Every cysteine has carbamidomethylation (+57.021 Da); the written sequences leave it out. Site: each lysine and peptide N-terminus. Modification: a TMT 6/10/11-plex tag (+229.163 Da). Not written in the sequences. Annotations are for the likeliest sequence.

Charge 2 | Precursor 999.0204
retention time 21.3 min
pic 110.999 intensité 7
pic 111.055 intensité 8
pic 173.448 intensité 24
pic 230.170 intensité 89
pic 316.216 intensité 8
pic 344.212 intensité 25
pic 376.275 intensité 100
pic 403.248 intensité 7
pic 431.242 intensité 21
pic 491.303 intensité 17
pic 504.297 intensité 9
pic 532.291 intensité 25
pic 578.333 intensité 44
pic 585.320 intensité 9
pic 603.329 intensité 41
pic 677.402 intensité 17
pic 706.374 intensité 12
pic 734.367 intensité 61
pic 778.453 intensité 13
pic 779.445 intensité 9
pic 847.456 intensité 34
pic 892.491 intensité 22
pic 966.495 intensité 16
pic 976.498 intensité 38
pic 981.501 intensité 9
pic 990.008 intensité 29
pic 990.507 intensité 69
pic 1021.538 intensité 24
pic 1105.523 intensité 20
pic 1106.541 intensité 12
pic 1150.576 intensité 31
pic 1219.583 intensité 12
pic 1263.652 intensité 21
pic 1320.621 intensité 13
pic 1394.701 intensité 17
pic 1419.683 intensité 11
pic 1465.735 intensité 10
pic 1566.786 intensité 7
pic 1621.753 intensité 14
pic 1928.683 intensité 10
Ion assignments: 230.170 -> whole tag, 316.216 -> a1, 344.212 -> b1, 376.275 -> y1, 403.248 -> a2, 431.242 -> b2, 491.303 -> y2, 504.297 -> a3, 532.291 -> b3, 578.333 -> y3, 585.320 -> b4-18, 603.329 -> b4, 677.402 -> y4, 706.374 -> a5, 734.367 -> b5, 778.453 -> y5, 847.456 -> b6, 892.491 -> y6, 976.498 -> b7, 990.008 -> precursor-18^2, 990.507 -> precursor-17^2, 1021.538 -> y7, 1105.523 -> b8, 1150.576 -> y8, 1219.583 -> b9, 1263.652 -> y9, 1320.621 -> b10, 1394.701 -> y10, 1419.683 -> b11, 1465.735 -> y11, 1566.786 -> y12, 1621.753 -> b13
Suggested sequence: NSTAMLEENTVSDK [99%]
Theoretical neutral mass: 1996.0189 Da
Error: +3.7 ppm
Explained intensity: 90%
Backbone bonds with an ion: 13 of 13
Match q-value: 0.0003
Precursor neutral mass: 1996.026 Da
Order taken from the database: none

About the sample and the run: The specimen is from Arabidopsis thaliana. Recorded for this sample: material: seedling. For digestion, trypsin was used. MS instrument: Q Exactive | fragmentation: HCD.